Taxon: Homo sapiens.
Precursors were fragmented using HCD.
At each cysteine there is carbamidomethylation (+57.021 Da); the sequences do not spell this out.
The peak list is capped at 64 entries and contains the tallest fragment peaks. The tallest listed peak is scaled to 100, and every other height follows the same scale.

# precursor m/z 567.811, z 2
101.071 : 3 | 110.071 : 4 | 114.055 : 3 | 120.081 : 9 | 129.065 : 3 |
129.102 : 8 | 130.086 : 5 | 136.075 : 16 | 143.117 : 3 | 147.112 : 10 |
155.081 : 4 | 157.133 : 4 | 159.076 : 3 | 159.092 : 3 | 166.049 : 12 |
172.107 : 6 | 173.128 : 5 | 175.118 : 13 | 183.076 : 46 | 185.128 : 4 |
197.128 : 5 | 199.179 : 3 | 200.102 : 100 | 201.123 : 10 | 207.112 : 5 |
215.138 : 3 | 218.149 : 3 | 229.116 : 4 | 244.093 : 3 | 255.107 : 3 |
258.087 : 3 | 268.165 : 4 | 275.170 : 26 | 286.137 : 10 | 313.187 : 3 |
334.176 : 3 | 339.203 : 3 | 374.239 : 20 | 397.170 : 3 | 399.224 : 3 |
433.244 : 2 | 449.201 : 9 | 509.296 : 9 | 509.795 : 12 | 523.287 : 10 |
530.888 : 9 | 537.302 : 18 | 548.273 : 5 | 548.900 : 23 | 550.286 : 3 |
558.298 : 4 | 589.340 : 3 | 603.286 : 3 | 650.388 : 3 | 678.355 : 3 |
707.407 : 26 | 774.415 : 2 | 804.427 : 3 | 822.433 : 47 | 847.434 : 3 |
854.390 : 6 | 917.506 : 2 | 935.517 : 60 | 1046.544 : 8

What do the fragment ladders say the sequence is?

The precursor's neutral mass is 1133.607 Da, given m/z 567.811 and charge 2+.

y ladder from the C-terminus, baseline water + proton = 19.018:
y1 147.112: +128.094 = K
y2 218.149: +71.037 = A
y3 275.170: +57.021 = G
y4 374.239: +99.069 = V
y5 537.302: +163.063 = Y
y6 650.388: +113.086 = L/I
y7 707.407: +57.019 = G
y8 822.433: +115.026 = D
y9 935.517: +113.084 = L/I
Step from the final y ion to the whole peptide (MH+): 199.10 = a gap (could be A + Q, in either order)

b ladder as read from the N-terminus, with a proton (1.007) as the base:
b2 200.102: +199.095 = a gap (could be A + Q, in either order)
b3 313.187: +113.085 = L/I

These singly charged ions give only part of the sequence: [gap 199.095]LDGLYVGAK. I and L are not distinguished.

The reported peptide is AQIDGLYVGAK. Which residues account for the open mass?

199.095: AQ, 199.096 by calculation
Calculated mass 1133.608 Da; observed 1133.607 Da.

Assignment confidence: confident
Peak assignments:
147.112 → y1
218.149 → y2
275.170 → y3
374.239 → y4
537.302 → y5
650.388 → y6
707.407 → y7
822.433 → y8
935.517 → y9
200.102 → b2
313.187 → b3
129.102 → y1-H2O
130.086 → y1-NH3
201.123 → y2-NH3
804.427 → y8-H2O
917.506 → y9-H2O
1046.544 → y10-NH3
523.287 → y10-H2O²⁺
183.076 → b2-NH3
172.107 → a2
129.065 → internal GA
229.116 → internal ID
286.137 → internal IDG
334.176 → internal GLY
399.224 → internal IDGL
433.244 → internal GLYV
449.201 → internal DGLY
101.071 → imm Q
136.075 → imm Y